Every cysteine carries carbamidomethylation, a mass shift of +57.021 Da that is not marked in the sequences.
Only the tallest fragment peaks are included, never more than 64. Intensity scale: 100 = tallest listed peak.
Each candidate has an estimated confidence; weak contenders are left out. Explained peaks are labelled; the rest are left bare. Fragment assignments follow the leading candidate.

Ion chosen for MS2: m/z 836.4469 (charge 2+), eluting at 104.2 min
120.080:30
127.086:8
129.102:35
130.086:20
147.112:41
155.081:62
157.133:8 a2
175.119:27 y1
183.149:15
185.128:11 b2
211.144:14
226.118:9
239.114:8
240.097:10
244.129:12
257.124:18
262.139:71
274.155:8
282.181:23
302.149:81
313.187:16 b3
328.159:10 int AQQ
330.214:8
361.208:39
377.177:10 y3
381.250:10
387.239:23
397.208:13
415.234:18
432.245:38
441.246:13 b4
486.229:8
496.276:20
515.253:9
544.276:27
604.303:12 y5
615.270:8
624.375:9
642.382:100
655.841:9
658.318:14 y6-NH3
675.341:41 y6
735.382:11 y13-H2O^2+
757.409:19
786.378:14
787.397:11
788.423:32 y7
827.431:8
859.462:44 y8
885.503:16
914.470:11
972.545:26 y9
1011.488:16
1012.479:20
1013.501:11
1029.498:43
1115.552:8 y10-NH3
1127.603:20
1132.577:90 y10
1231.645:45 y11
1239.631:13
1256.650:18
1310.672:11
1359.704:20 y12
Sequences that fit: {"LAQQVCLAIANISDR": "very high"}
Modified residues: only the fixed ones
Theoretical neutral mass: 1670.8774 Da
Explained intensity: 30%
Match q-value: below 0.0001
Protein: Condensin complex subunit 1 (Ncapd2, Q8K2Z4)
Protein's organism: Mus musculus

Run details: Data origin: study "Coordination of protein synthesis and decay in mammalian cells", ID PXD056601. Sample species: Mus musculus. Protease used: trypsin. Measured on Orbitrap Exploris 480 (HCD).